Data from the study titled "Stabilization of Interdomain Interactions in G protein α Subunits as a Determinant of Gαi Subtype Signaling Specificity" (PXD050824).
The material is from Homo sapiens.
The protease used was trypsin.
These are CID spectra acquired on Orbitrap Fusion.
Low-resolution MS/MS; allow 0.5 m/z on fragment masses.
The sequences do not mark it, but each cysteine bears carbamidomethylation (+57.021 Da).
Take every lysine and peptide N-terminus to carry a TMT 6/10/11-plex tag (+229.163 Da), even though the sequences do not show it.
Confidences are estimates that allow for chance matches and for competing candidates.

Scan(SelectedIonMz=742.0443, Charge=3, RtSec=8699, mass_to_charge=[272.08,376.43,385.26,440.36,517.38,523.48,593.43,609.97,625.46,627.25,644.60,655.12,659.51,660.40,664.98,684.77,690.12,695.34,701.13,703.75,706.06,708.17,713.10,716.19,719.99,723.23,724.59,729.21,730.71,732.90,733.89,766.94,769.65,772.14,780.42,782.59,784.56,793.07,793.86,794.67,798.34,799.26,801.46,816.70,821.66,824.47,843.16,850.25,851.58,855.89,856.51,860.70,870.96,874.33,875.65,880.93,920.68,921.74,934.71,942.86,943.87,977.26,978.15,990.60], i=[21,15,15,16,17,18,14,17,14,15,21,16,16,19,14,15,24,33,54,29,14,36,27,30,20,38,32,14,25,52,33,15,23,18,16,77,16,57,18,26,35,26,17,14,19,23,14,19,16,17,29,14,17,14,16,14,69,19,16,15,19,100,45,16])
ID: SLSPFFSEEFYFEIPR
Confidence: probable
PTMs: only the fixed ones | Elemental formula: C105[13C]4H151N20[15N]O29 | Mass error: +0.9 ppm | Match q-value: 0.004 | Protein match: Ras GTPase-activating protein 2 (RASA2, Q15283)
Matched peaks: {"272.08": "y2", "385.26": "y3", "824.47": "y6", "517.38": "b3", "627.25": "b9^2", "701.13": "b10^2", "782.59": "b11^2", "855.89": "b12^2", "920.68": "b13^2", "977.26": "b14^2"}